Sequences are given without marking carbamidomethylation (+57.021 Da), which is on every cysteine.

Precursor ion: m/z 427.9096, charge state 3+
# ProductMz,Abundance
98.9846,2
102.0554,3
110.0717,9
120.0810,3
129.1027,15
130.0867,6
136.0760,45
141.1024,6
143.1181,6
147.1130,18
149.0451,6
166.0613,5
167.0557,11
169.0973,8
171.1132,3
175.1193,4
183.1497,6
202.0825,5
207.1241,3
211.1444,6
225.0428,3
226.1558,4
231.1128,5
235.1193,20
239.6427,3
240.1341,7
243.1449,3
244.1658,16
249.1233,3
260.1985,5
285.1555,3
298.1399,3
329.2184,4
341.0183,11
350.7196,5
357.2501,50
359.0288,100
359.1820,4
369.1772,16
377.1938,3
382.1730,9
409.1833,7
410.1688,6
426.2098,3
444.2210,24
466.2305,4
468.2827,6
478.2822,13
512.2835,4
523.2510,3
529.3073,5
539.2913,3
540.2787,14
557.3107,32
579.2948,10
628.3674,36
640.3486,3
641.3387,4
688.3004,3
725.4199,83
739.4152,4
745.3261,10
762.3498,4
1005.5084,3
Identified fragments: 102.0554 (immonium E); 129.1027 (y(1)-H2O); 130.0867 (y(1)-NH3); 147.1130 (y(1)); 240.1341 (int PAA); 243.1449 (b(2)); 260.1985 (y(2)); 298.1399 (int AEP); 357.2501 (y(3)); 369.1772 (int PAAE); 426.2098 (b(4)-H2O); 444.2210 (b(4)); 466.2305 (int PAAEP); 468.2827 (y(4)-H2O); 529.3073 (a(5)); 539.2913 (b(5)-H2O); 540.2787 (b(5)-NH3); 557.3107 (b(5)); 628.3674 (y(6)); 725.4199 (y(7)); 1005.5084 (b(10)-NH3)
Leading candidate: KNSNLPAAEPLK (confident)
PTMs: none
Molecular formula: C56H96N16O18
Matched intensity: 46%
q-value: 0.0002

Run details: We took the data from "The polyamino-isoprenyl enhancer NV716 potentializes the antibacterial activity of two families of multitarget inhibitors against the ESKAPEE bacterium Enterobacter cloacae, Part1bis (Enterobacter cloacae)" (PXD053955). Derived from Enterobacter cloacae. enzyme=trypsin. The instrument was Q Exactive Plus. Multiply charged fragments may be listed at their singly charged m/z, since the data were charge-deconvoluted.